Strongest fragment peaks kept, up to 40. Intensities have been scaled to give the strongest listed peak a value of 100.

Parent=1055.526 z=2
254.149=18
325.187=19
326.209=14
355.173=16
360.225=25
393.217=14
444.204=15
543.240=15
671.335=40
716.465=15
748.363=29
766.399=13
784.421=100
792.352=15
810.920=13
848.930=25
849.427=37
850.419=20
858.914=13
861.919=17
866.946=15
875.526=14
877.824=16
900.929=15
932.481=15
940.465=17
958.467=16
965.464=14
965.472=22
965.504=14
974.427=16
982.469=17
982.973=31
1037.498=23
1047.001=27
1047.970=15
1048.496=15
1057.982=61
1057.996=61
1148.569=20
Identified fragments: y3 = 360.225, y9 = 965.472, y15^2 = 848.930, b5 = 543.240, b6 = 671.335, b7 = 784.421, b18^2 = 982.469, y10-H2O = 1048.496, b7-H2O = 766.399, prec-NH3^2 = 1047.001, y15^2 13C = 849.427, b18^2 13C = 982.973
ID: INADEKLPYTAFANSDNVK
Confidence in the match: 90%
Cleavages seen: 7 of 18; Measured neutral mass: 2109.037 Da; Order not shown by the fragments: I1-D4, P8-T10, A11-D16, N17-V18

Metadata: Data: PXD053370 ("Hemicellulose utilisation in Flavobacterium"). This sample is of Flavobacterium sp. F52 origin. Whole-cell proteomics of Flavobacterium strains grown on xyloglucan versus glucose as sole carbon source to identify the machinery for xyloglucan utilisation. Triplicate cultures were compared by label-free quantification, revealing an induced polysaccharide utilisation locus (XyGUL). Conditions of this sample: material: whole cells; medium: minimal A medium with glucose. For digestion, trypsin was used. Acquisition instrument: Orbitrap Fusion.